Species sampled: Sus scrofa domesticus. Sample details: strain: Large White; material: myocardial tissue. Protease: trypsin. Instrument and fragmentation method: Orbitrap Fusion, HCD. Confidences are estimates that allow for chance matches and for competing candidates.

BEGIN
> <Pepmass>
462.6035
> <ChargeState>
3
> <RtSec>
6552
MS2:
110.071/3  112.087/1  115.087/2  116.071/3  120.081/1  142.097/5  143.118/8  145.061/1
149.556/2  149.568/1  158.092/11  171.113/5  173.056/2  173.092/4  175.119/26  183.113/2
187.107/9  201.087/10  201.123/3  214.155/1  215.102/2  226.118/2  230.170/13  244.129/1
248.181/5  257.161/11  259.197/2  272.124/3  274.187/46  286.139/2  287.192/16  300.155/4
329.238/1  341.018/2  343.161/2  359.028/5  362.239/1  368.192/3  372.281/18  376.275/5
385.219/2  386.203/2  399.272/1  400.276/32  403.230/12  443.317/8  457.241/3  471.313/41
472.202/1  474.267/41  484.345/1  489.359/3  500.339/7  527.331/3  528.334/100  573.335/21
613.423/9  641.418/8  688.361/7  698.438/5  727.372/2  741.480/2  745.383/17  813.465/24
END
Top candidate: (+229.16)-GLAGLGDVAEVR, 99%
Elemental formula: C57[13C]4H105N16[15N]O19 | Theoretical neutral mass: 1384.7877 Da | Backbone bonds with an ion: 11 of 11 | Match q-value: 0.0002 | Measured neutral mass: 1384.789 Da
Marked peaks: 528.334 -> b4, 274.187 -> y2, 474.267 -> y4, 471.313 -> b3, 400.276 -> b2, 175.119 -> y1, 813.465 -> b7, 573.335 -> y5, 372.281 -> a2, 745.383 -> y7, 287.192 -> b1, 230.170 -> cleaved tag, 403.230 -> y3, 158.092 -> y1-17, 257.161 -> y2-17, 201.087 -> int. AE, 613.423 -> a5, 187.107 -> int. DV-28, 641.418 -> b5, 143.118 -> int. GL-28, 443.317 -> a3, 688.361 -> y6, 500.339 -> a4, 698.438 -> b6, 171.113 -> int. GL, 300.155 -> int. VAE, 173.092 -> int. AE-28, 272.124 -> int. GDV, 457.241 -> y4-17, 259.197 -> a1, 286.139 -> int. LGD, 343.161 -> int. GLGD, 385.219 -> y3-18, 215.102 -> int. DV, 386.203 -> y3-17, 727.372 -> y7-18, 173.056 -> int. GD, 145.061 -> int. GD-28, 112.087 -> Imm-R-17